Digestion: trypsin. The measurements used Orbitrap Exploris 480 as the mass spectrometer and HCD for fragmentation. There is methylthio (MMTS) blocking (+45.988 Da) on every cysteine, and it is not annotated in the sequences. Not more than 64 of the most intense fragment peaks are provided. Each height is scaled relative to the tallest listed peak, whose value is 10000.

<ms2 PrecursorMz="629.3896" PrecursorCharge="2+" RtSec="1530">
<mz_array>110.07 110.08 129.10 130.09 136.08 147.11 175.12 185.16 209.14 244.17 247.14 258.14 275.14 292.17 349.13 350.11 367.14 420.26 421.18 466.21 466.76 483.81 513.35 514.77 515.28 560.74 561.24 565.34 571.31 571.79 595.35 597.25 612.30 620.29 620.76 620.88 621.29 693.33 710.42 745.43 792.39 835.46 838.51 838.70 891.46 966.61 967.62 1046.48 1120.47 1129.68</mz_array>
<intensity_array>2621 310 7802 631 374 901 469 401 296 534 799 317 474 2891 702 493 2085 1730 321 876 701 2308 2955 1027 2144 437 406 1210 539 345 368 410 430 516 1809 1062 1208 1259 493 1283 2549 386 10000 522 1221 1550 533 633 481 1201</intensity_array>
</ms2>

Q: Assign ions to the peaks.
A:
147.11 → y1+
244.17 → y2+
513.35 → y4+
838.51 → y7+
966.61 → y8+
483.81 → y8++
1129.68 → y9+
565.34 → y9++
292.17 → b2+
420.26 → b3+
745.43 → b6+
129.10 → y1-H2O+
130.09 → y1-NH3+
275.14 → b2-NH3+
620.88 → prec-NH3++
136.08 → imm Y

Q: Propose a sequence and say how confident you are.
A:
#1 KYKPLDLRPK - secure

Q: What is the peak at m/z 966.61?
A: That peak, m/z 966.61, is y8+: the last 8 residues (KPLDLRPK), charge 1+.